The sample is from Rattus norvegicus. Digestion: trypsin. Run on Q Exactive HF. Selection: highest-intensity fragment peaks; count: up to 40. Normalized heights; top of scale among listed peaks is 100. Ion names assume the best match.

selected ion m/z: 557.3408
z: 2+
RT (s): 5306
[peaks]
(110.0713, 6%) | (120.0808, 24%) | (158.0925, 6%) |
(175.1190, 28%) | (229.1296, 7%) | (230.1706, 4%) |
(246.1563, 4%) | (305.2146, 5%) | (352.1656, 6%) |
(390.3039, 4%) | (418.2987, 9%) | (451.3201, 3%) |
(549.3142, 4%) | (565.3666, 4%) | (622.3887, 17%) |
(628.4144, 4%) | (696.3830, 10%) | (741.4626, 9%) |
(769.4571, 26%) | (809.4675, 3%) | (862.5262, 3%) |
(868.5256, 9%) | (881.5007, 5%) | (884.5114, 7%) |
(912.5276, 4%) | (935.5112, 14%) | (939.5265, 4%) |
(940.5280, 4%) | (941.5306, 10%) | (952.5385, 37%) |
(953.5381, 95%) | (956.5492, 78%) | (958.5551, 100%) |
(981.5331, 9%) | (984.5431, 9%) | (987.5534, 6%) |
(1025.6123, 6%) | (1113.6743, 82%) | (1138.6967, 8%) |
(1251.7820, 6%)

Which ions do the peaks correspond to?
y1 +R 175.1190 | y2 +A 246.1563 | y5 +GFV 549.3142 | y6 +F 696.3830 | b1 +[+304.2071]-L 418.2987 | b2 +F 565.3666 | b3 +G 622.3887 | b4 +F 769.4571 | b5 +V 868.5256 | y1-NH3 158.0925 | y2-NH3 229.1296 | a1 390.3039 | a4 741.4626 | precursor 1113.6743 | FGF internal 352.1656 | imm. F 120.0808 | intact tag 305.2146

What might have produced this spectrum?
  [+304.2071]-LFGFVAR (very strong)